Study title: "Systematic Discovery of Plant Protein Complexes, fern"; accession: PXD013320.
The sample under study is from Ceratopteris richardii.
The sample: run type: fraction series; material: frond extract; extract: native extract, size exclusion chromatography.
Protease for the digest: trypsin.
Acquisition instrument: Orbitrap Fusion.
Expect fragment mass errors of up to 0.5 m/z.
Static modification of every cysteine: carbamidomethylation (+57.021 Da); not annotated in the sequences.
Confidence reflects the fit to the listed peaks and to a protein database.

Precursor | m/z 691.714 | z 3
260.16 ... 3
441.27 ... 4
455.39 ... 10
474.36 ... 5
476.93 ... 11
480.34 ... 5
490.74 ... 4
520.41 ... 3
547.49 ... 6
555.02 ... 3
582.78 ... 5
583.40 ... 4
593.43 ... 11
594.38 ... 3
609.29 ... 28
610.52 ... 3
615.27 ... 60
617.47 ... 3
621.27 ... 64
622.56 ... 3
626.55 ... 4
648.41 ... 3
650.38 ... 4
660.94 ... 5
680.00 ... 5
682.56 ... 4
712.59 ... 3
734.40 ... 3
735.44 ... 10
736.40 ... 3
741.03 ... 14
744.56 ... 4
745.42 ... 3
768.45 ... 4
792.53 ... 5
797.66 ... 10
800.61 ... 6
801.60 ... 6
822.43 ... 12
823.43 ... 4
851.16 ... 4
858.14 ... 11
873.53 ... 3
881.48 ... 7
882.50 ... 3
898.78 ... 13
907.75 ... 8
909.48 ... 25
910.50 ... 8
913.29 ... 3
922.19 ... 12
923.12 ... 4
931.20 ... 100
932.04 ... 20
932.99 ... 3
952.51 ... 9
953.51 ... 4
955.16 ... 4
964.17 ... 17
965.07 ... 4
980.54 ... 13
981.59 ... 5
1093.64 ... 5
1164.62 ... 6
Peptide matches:
* VLPGILGGSADLASSNM(+15.99)TLLK (0.50)
* VLPGLLGGSADLASSNM(+15.99)TLLK (0.50)
Leucine and isoleucine cannot be told apart here.
Neutral mass: 2072.120 Da
Fragment matches (top candidate): 260.16 -> y2; 474.36 -> y4; 621.27 -> y5; 735.44 -> y6; 822.43 -> y7; 909.48 -> y8; 455.39 -> y8^2; 712.59 -> y14^2; 741.03 -> y15^2; 797.66 -> y16^2; 931.20 -> y19^2; 480.34 -> b5; 593.43 -> b6; 650.38 -> b7; 1164.62 -> b13; 626.55 -> b14^2; 800.61 -> b17^2; 907.75 -> b19^2; 964.17 -> b20^2; 922.19 -> y19-H2O^2; 980.54 -> y9 or b11; 594.38 -> b6 iso1; 736.40 -> y6 iso1; 823.43 -> y7 iso1; 910.50 -> y8 iso1